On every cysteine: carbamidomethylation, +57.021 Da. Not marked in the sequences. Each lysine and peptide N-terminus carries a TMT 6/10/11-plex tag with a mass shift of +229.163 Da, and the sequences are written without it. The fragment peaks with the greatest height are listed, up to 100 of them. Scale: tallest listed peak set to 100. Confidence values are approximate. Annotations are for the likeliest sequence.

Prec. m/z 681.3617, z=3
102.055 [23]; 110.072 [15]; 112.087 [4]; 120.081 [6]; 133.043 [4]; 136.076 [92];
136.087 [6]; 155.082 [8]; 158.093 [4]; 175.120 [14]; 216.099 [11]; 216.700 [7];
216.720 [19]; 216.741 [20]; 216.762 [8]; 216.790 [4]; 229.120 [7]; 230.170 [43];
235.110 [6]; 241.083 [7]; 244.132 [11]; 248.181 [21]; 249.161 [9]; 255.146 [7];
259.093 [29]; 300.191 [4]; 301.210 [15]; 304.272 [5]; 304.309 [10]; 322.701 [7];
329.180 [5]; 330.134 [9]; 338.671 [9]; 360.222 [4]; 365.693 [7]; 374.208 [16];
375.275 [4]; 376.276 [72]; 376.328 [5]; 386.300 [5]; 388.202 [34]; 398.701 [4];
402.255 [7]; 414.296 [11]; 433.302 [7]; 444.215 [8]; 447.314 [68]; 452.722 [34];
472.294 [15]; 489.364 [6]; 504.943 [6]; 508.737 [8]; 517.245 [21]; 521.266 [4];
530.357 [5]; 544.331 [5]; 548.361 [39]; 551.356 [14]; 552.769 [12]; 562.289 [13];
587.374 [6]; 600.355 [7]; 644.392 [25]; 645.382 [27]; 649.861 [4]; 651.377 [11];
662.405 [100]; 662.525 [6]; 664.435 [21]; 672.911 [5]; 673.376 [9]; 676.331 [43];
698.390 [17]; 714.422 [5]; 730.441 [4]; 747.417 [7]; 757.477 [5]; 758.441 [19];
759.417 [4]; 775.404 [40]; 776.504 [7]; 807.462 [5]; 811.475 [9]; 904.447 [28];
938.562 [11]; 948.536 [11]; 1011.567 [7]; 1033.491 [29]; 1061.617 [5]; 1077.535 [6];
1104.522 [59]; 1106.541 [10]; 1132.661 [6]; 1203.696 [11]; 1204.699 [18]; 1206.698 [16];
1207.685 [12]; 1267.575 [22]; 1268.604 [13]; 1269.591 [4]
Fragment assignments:
- y1, 376.28
- y2, 447.31
- y3, 548.36
- y4, 662.41
- y6, 938.56
- b2, 402.26
- b3, 562.29
- b4, 676.33
- b5, 775.40
- b6, 904.45
- b7, 1033.49
- b8, 1104.52
- b9, 1267.58
- y3-18, 530.36
- y4-18, 644.39
- y4-17, 645.38
- y4-18^2, 322.70
- y5-18, 757.48
- internal-NT, 216.10
- internal-VE, 229.12
- internal-AY, 235.11
- internal-EE-18, 241.08
- internal-EE, 259.09
- immonium E, 102.06
- immonium C(cam), 133.04
- immonium Y, 136.08
- whole tag, 230.17
First choice: TACNVEEAYINTAK, 98%
Modifications: only the fixed ones; Theoretical neutral mass: 2041.0556 Da; Mass error: +3.8 ppm; Share of listed intensity explained: 54%; Cleavages seen: 12 of 13; Stretches of unproven order: T1-A2

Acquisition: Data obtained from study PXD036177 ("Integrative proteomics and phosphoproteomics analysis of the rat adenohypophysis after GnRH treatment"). The sample originates from Rattus norvegicus. Sample details: material: adenohypophysis; multiplexed conditions: negative control and GnRH (gonadorelin) treated. Cleaved with trypsin. Tandem mass spectra were obtained on Q Exactive HF by means of HCD fragmentation.